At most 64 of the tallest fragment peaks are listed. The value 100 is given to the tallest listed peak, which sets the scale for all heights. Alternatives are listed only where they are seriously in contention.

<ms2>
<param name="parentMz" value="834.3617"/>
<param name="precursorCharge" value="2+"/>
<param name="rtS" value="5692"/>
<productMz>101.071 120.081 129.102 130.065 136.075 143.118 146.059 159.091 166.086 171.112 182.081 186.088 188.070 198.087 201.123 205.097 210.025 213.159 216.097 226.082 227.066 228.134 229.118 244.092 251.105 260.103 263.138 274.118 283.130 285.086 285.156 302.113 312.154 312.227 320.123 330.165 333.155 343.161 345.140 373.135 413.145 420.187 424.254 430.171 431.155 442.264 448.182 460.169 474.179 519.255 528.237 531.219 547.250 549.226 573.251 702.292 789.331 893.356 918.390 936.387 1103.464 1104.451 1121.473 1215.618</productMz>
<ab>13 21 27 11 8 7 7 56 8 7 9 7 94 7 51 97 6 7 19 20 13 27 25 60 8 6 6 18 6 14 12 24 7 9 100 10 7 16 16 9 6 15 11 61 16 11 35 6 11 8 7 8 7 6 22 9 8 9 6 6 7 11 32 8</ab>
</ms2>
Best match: DITNEESFNAVQDW (0.99)
Mods: none
Calculated monoisotopic mass: 1666.7111 Da
Error: -1.3 ppm
Share of listed intensity explained: 72%
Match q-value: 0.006
Order not shown by the fragments: D1-I2, N4-E5, N9-A10
Matched peaks: immonium Q 101.071; immonium F 120.081; int. AV-CO 143.118; immonium W 159.091; int. AV 171.112; int. NA 186.088; int. TN-H2O 198.087; a2 201.123; y1 205.097; int. TN 216.097; int. NE-H2O 226.082; int. VQ 228.134; b2 229.118; int. NE 244.092; int. NAV 285.156; y2-H2O 302.113; b3-H2O 312.154; y2 320.123; b3 330.165; int. FNA 333.155; int. VQD 343.161; int. TNE 345.140; int. NEE 373.135; int. SFNA 420.187; y3-H2O 430.171; y3-NH3 431.155; y3 448.182; int. NEES 460.169; int. TNEE 474.179; y4 547.250; b5 573.251; b6 702.292; b7 789.331; b8-H2O 918.390; b8 936.387; b10-H2O 1103.464; b10-NH3 1104.451; b10 1121.473

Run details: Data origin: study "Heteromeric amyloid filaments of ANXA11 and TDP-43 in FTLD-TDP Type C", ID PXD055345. Source species: Homo sapiens. The proteins had been digested by chymotrypsin. Acquisition details: instrument Q Exactive Plus, fragmentation HCD.